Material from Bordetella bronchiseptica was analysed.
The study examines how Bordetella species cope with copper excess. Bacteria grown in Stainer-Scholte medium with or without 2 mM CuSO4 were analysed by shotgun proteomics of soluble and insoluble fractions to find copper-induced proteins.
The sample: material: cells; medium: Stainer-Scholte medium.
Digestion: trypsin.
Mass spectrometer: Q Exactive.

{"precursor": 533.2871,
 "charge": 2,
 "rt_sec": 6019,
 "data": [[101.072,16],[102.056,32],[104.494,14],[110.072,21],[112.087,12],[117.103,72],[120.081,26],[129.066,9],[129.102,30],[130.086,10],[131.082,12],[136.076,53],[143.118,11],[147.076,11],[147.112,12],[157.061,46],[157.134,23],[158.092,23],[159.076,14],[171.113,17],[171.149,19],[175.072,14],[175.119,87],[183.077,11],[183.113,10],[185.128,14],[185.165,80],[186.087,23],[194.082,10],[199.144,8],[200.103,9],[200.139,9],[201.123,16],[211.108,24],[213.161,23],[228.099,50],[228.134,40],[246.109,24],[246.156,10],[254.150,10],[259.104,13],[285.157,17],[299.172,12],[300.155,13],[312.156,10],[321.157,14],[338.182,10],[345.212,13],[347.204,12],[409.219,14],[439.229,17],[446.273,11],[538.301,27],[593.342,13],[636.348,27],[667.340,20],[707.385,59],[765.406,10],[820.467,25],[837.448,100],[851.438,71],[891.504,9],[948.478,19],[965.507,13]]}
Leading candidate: SSALANIYAR [99%]
Modifications: none
Chemical formula: C46H76N14O15
Calculated monoisotopic mass: 1064.5615 Da
Explained intensity: 32%
Backbone bonds with an ion: 7 of 9
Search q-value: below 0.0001
Protein: Acetylornithine aminotransferase 1 (argD1, Q7WKW5)
Species: Bordetella bronchiseptica
Peak annotations:
175.119 → y1
246.156 → y2
409.219 → y3
636.348 → y5
707.385 → y6
820.467 → y7
891.504 → y8
175.072 → b2
246.109 → b3
158.092 → y1-17
157.061 → b2-18
228.099 → b3-18
147.076 → a2
299.172 → internal LAN
112.087 → imm(R-17)
136.076 → imm(Y)